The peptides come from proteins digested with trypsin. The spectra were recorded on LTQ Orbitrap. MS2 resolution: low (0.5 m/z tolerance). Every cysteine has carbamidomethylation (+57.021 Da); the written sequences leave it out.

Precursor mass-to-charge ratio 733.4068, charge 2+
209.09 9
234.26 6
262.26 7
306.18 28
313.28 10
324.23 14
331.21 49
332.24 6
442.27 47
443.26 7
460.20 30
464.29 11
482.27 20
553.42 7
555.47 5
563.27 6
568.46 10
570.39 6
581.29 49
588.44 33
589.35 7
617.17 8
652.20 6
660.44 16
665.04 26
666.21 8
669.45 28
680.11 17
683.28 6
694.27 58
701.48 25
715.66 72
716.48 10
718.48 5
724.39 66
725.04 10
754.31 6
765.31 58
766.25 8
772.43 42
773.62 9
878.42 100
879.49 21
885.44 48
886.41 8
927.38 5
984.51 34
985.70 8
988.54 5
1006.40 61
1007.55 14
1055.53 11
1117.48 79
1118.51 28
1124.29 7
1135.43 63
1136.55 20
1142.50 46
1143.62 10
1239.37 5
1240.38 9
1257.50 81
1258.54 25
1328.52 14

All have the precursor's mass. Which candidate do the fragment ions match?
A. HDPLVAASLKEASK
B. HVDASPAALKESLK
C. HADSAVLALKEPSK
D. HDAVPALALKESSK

C, namely HADSAVLALKEPSK.

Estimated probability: 99%
Matched peaks: b9 878.42, y12 1257.50, b11-H2O 1117.48, prec-H2O++ 724.39, b11 1135.43, b10 1006.40, b7 694.27, b8 765.31, y3 331.21, b6 581.29, y8 885.44, y11 1142.50, y7 772.43, y9 984.51, y5 588.44, y4 460.20, b3-H2O 306.18, y13++ 665.04, y6 701.48, y12 isotope 1258.54, b9 isotope 879.49, b11 isotope 1136.55, b5 482.27, b13++ 660.44, y13 1328.52, b10 isotope 1007.55, b3 324.23, y10 1055.53, b5-H2O 464.29, y11 isotope 1143.62, b11++ 568.46, b2 209.09, y7 isotope 773.62, b8 isotope 766.25, y9 isotope 985.70, y8 isotope 886.41, y5 isotope 589.35, y5-H2O 570.39, y7-H2O 754.31, y6-H2O 683.28, b6-H2O 563.27, y2 234.26, b10-H2O 988.54